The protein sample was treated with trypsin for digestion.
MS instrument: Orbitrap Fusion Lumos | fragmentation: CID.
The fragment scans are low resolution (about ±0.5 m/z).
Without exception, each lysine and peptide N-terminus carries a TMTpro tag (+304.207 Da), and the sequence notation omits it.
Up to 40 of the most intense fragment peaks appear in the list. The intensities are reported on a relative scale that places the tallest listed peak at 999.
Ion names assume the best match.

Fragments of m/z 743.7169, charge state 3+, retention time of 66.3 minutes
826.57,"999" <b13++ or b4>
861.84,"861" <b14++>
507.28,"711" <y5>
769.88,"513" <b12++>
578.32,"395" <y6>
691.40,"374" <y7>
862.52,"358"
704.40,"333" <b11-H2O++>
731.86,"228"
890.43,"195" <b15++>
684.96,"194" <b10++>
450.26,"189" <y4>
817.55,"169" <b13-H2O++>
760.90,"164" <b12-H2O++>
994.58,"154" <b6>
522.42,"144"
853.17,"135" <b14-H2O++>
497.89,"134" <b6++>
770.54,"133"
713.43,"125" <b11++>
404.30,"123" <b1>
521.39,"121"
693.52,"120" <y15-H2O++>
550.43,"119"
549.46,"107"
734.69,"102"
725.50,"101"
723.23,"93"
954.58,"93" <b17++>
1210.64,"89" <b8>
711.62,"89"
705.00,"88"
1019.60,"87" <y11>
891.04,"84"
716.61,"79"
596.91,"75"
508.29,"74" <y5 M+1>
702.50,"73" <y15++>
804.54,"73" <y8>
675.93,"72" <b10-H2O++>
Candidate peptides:
#1 VFM[Oxidation]QPASEGTGIIAGGAM[Oxidation]R - very strong
Mods: oxidation on M3 and oxidation on M18
Precursor mass error: +1.5 ppm
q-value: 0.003
Observed mass: 2228.129 Da
Stretches of unproven order: F2-Q4, P5-A6, S7-E8, G9-T10, G16-A17, M18-R19